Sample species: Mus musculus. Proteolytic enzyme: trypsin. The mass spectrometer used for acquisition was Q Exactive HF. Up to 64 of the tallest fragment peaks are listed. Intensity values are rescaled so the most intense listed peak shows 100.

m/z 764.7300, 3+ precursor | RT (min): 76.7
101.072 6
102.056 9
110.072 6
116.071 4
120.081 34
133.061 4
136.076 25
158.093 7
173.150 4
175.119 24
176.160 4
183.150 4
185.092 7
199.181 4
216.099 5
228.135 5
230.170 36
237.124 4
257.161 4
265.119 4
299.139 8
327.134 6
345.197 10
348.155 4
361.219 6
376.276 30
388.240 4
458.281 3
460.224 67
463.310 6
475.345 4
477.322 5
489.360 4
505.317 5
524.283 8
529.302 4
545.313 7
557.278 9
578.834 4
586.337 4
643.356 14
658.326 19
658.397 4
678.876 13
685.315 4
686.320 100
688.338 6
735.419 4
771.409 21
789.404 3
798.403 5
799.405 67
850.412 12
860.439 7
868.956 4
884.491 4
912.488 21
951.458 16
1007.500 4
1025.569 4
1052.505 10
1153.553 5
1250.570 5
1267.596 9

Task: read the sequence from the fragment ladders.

The uncharged mass of the precursor at m/z 764.7300 (3+) is 2291.168 Da.

y ions read from the C-terminal end; the starting point is water plus a proton (19.018):
y1 175.119: +156.101 = R
y3 361.219: +186.100 = a mass that would fit S + V
y4 524.283: +163.064 = Y
y6 850.412: +326.129 = tentatively Y + Y
y7 951.458: +101.046 = T
y8 1052.505: +101.047 = T
y9 1153.553: +101.048 = T
y10 1267.596: +114.043 = N
Step from the last y ion to MH+: 1024.58 = a gap, left open

Reading from the N-terminal end, the b series starts at a proton (1.007):
b1 345.197: +344.190 = D with the terminal +229.16
b2 460.224: +115.027 = D
b3 557.278: +97.054 = P
b4 686.320: +129.042 = E
b5 799.405: +113.085 = L/I
b6 912.488: +113.083 = L/I
b7 1025.569: +113.081 = L/I

Combined: (+229.16)-DDPELLLNTTT[326.129]Y[186.100]R. These steps give only the mass of each gap. Each L may be isoleucine.

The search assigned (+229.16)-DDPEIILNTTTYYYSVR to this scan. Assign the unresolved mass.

326.129 = YY (calculated 326.127)
186.100 = SV (calculated 186.100)
Calculated mass 2291.152 Da; observed 2291.168 Da.

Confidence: 99%
Peak assignments:
| m/z | ion |
|---|---|
| 102.06 | immonium E |
| 136.08 | immonium Y |
| 158.09 | y1-17 |
| 175.12 | y1 |
| 216.10 | internal NT |
| 228.14 | internal LN |
| 230.17 | whole tag |
| 237.12 | internal TY-28 |
| 257.16 | y2-17 |
| 265.12 | internal TY |
| 299.14 | internal YY-28 |
| 327.13 | internal YY |
| 345.20 | b1 |
| 361.22 | y3 |
| 460.22 | b2 |
| 524.28 | y4 |
| 557.28 | b3 |
| 658.33 | a4 |
| 686.32 | b4 |
| 771.41 | a5 |
| 799.41 | b5 |
| 850.41 | y6 |
| 884.49 | a6 |
| 912.49 | b6 |
| 951.46 | y7 |
| 1025.57 | b7 |
| 1052.51 | y8 |
| 1153.55 | y9 |
| 1250.57 | y10-17 |
| 1267.60 | y10 |